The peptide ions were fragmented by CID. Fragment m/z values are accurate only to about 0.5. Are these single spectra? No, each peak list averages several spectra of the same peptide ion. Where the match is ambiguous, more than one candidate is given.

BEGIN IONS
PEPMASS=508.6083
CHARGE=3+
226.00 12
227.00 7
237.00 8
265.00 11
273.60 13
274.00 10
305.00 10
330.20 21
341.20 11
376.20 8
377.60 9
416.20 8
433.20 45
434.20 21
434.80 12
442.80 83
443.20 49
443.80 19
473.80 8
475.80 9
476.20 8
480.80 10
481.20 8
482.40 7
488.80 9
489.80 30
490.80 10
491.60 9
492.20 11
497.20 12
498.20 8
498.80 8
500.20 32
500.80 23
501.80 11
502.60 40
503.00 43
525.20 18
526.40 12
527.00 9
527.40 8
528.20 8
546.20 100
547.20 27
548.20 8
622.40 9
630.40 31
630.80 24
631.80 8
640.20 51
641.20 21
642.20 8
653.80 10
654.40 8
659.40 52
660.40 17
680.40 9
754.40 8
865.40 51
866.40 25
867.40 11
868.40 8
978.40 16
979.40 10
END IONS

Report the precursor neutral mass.
(m/z − 1.00728) × 3 = 1522.803 Da.

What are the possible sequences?
YTFIDPQIIQSAK 0.99

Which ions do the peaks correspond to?
- 305.00: y3
- 433.20: y4
- 273.60: y5++
- 659.40: y6
- 330.20: y6++
- 442.80: y8++
- 500.20: y9++
- 630.40: y11++
- 265.00: b2
- 525.20: b4
- 640.20: b5
- 865.40: b7
- 978.40: b8
- 489.80: b8++
- 653.80: b11++
- 416.20: y4-NH3
- 480.80: b8-H2O++
- 680.40: b12-H2O++
- 237.00: a2
- 497.20: a4
- 546.20: y5 or b9++
- 502.60: precursor-H2O+++
- 641.20: b5 isotope
- 660.40: y6 isotope
- 866.40: b7 isotope
- 979.40: b8 isotope